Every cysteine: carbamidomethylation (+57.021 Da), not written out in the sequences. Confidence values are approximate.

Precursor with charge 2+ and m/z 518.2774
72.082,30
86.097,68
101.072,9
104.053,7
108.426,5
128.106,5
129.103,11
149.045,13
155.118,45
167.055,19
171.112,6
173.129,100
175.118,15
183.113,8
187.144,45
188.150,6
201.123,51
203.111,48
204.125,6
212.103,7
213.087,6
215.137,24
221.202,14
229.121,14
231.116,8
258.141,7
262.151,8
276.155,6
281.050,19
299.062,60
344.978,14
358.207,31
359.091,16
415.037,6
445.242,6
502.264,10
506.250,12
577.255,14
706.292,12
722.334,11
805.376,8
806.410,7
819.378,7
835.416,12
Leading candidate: TVIGYGSPNK (prob. 99%)
PTMs: none; Elemental formula: C46H74N12O15; Calculated monoisotopic mass: 1034.5397 Da; Backbone bonds with an ion: 5 of 9; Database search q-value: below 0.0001; Measured neutral mass: 1034.540 Da; Order not fixed by the main ion series: T1-V2, G4-Y5, P8-K10
Peak identities:
immonium V 72.082
immonium L/I 86.097
y(1)-H2O 129.103
a(2) 173.129
b(2)-H2O 183.113
b(2) 201.123
y(3) 358.207
y(4) 445.242
y(5) 502.264
y(7) 722.334
y(8) 835.416

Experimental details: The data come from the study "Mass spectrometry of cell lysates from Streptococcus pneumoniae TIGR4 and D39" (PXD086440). Organisms in this study: Streptococcus pneumoniae TIGR4 and Streptococcus pneumoniae D39. Sample conditions: strain: D39; genotype: wild type; material: cell lysate; extract: size-exclusion fractions 4-5, >10 kDa, SDS-PAGE band. Digestion: trypsin. Which instrument? Q Exactive HF.